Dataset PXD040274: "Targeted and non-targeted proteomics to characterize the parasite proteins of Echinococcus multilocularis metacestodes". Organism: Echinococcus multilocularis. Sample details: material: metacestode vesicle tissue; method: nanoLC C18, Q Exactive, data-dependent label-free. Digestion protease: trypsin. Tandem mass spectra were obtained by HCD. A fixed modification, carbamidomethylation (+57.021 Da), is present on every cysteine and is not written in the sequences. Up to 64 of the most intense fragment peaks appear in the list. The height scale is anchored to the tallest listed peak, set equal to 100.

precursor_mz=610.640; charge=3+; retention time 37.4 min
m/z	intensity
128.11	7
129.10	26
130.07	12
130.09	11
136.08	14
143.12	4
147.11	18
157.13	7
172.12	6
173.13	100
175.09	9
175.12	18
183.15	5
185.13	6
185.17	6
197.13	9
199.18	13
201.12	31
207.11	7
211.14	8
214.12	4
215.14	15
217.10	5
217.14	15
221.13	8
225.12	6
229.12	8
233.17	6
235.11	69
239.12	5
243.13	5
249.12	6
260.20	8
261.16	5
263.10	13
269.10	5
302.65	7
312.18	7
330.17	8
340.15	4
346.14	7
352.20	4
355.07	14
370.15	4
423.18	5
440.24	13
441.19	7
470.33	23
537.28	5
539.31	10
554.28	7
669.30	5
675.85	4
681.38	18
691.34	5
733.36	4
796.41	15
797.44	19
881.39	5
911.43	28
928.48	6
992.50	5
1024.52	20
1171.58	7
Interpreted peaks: 175.12 is y1 | 312.18 is y2 | 440.24 is y3 | 539.31 is y4 | 681.38 is y6 | 796.41 is y7 | 911.43 is y8 | 1024.52 is y9 | 1171.58 is y10 | 201.12 is b2 | 330.17 is b3 | 173.13 is a2
Putative peptide: TVELDTFLDDAAVQHR [99%]
Share of listed intensity explained: 36% | Bond coverage: 11 of 15 | Precursor neutral mass: 1828.898 Da | Order not fixed by the main ion series: T1-V2, L4-T6